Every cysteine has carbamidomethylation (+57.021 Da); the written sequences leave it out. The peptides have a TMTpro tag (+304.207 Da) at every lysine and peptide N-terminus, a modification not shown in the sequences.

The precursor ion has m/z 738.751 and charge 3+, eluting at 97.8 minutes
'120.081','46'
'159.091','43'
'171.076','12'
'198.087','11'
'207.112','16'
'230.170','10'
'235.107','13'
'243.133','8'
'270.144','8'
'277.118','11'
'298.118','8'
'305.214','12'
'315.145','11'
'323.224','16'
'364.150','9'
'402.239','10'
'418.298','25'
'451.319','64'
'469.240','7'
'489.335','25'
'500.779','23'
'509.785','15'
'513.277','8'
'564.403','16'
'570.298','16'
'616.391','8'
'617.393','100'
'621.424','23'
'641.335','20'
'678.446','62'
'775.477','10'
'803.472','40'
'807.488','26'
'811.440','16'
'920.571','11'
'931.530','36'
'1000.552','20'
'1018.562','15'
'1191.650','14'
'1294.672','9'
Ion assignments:
| m/z | ion |
|---|---|
| 451.319 | y1 +K |
| 564.403 | y2 +L |
| 621.424 | y3 +G |
| 678.446 | y4 +G |
| 807.488 | y5 +E |
| 920.571 | y6 +L |
| 418.298 | b1 +I |
| 489.335 | b2 +A |
| 617.393 | b3 +Q |
| 803.472 | b4 +W |
| 931.530 | b5 +Q |
| 1018.562 | b6 +S |
| 1294.672 | b8 +FQ[+0.9840] |
| 1000.552 | b6-H2O |
| 775.477 | a4 |
| 207.112 | int SF-CO |
| 235.107 | int SF |
| 243.133 | int Q[+0.9840]L |
| 277.118 | int FQ[+0.9840] |
| 315.145 | int QW |
| 364.150 | int SFQ[+0.9840] |
| 120.081 | imm. F |
| 159.091 | imm. W |
| 305.214 | tag ion |
Likeliest peptide: IAQWQSFQ[+0.9840]LEGGLK - highly likely, 95%
Molecular formula: C90[13C]14H162N20[15N]4O28 | Monoisotopic mass: 2213.2341 Da | Protein match: Alpha-2-macroglobulin (A2M, P01023) | Position in protein: 175-188 | Observed mass: 2213.231 Da

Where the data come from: Organism of origin: Homo sapiens. Peptides were generated by digestion with trypsin. The instrument in this experiment was Orbitrap Exploris 480; ions were fragmented by HCD.